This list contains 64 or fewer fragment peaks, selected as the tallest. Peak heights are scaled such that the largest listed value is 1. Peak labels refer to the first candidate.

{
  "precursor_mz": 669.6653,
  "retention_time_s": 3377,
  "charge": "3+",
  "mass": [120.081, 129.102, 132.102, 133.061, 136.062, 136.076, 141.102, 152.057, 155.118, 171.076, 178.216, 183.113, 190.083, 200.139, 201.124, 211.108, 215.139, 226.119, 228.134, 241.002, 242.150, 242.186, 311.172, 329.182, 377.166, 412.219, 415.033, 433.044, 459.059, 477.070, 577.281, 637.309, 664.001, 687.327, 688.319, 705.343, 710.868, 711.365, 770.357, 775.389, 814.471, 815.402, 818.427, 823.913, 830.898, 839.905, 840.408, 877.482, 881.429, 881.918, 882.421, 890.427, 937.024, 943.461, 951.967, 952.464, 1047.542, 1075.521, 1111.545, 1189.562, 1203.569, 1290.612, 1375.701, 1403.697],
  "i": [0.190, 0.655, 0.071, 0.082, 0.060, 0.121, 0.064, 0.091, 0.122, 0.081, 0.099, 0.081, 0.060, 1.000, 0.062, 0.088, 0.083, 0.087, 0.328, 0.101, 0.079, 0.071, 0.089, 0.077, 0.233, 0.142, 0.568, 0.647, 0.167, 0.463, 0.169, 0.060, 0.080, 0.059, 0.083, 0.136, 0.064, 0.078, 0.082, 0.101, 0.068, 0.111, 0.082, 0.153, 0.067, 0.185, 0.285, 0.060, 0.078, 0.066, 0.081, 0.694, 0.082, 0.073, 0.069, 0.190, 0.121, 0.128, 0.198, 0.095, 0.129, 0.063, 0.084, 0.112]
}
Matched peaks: y3 +KDD 377.17 | y5 +SL 577.28 | y6 +Q 705.34 | y7 +I 818.43 | y12(2+) 710.87 | y13(2+) +E 775.39 | y14(2+) +E 839.91 | y15(2+) +T 890.43 | b2 +NL 228.13 | b3 +T 329.18 | b10 1189.56 | y6-H2O 687.33 | y6-NH3 688.32 | y12-NH3 1403.70 | y14-H2O(2+) 830.90 | y15-H2O(2+) 881.43 | y15-NH3(2+) 881.92 | b2-NH3 211.11 | b3-H2O 311.17 | a2 200.14 | immonium F 120.08 | y12(2+) 13C 711.37 | y14(2+) 13C 840.41 | y15-NH3(2+) 13C 882.42
Hits:
* NLTEEQRNGFIQSLKDD (prob. 99%)
Calculated monoisotopic mass: 2005.9705 Da | Precursor mass error: +1.8 ppm | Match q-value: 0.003 | Source protein: Immunoglobulin G-binding protein A (spa, P38507) | Protein positions: 290-306 | Observed mass: 2005.974 Da

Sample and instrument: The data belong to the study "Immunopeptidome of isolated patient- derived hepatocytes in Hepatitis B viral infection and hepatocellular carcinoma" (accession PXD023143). organism=Homo sapiens. No protease was used to prepare these peptides. Setup: Orbitrap Fusion Lumos, HCD.